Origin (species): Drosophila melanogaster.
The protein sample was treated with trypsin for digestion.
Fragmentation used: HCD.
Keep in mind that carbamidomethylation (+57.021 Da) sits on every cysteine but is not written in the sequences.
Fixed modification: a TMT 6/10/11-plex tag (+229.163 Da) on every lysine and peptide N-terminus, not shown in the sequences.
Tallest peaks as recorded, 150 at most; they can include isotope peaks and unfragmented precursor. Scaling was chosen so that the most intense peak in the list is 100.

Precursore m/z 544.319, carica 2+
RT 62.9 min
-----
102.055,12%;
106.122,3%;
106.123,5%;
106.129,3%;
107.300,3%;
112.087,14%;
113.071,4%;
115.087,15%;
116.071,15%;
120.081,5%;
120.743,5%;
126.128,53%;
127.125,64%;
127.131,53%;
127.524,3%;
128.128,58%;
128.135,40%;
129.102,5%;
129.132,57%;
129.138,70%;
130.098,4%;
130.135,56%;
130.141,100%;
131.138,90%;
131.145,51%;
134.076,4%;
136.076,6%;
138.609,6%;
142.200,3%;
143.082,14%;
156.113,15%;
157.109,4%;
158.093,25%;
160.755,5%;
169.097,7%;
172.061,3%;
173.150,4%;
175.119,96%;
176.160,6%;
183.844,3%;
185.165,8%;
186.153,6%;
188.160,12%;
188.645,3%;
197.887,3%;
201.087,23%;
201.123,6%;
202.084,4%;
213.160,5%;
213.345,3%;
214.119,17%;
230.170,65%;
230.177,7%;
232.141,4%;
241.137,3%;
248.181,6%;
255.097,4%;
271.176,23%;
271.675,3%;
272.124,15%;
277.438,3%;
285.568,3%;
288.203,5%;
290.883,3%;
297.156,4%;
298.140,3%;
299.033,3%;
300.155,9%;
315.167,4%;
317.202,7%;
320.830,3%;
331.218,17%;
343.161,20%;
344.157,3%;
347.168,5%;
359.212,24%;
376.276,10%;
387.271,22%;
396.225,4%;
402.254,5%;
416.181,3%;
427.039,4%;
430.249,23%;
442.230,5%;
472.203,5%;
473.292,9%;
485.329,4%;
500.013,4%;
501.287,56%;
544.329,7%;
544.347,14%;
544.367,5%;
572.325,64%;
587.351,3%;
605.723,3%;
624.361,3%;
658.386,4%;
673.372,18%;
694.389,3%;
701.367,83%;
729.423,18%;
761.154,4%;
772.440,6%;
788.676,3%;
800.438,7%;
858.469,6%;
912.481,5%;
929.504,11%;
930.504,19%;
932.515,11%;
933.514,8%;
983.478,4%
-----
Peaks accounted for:
- 175.119: y1 +R
- 288.203: y2 +L
- 387.271: y3 +V
- 587.351: y5 +AE
- 658.386: y6 +A
- 729.423: y7 +A
- 359.212: b1 +E
- 430.249: b2 +A
- 501.287: b3 +A
- 572.325: b4 +A
- 701.367: b5 +E
- 800.438: b6 +V
- 157.109: y1-H2O
- 158.093: y1-NH3
- 271.176: y2-NH3
- 331.218: a1
- 402.254: a2
- 473.292: a3
- 544.329: a4
- 673.372: a5
- 772.440: a6
- 115.087: int AA-CO
- 143.082: int AA
- 185.165: int VL-CO
- 201.087: int AE
- 213.160: int VL
- 214.119: int AAA
- 272.124: int AAE
- 300.155: int AEV
- 343.161: int AAAE
- 102.055: imm. E
- 112.087: imm. R-NH3
- 230.170: intact tag
- 126.128: reporter
- 127.125: reporter
- 127.131: reporter
- 128.128: reporter
- 128.135: reporter
- 129.132: reporter
- 129.138: reporter
- 130.135: reporter
- 130.141: reporter
- 131.138: reporter
- 131.145: reporter
Top hit: EAAAEVLR
Confidence: 99%
Backbone bonds with an ion: 7 of 7; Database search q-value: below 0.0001; Measured neutral mass: 1086.623 Da; Stretches of unproven order: none